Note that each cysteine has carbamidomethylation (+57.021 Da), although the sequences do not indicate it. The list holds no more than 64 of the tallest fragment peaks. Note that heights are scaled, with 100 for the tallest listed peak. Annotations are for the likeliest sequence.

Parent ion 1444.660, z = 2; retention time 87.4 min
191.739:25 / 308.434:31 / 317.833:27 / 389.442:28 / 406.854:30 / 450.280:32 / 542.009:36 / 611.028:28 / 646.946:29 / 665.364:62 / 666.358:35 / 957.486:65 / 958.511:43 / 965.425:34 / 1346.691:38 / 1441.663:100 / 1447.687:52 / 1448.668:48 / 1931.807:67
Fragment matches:
1441.663	y13
1931.807	y17
957.486	b8
665.364	y6
1447.687	b12
450.280	b4
Putative peptide: KAHLSICFPDYDGPNTYEDAGNYIK (prob. 60%)
Measured neutral mass: 2887.305 Da

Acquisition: The specimen is from Homo sapiens. Conditions of this sample: material: retinal pigment epithelium, organelle-enriched fraction; clinical group: no AMD (Minnesota Grading System stage 1). Peptides were produced with trypsin as the protease. Spectra from Orbitrap Fusion Lumos.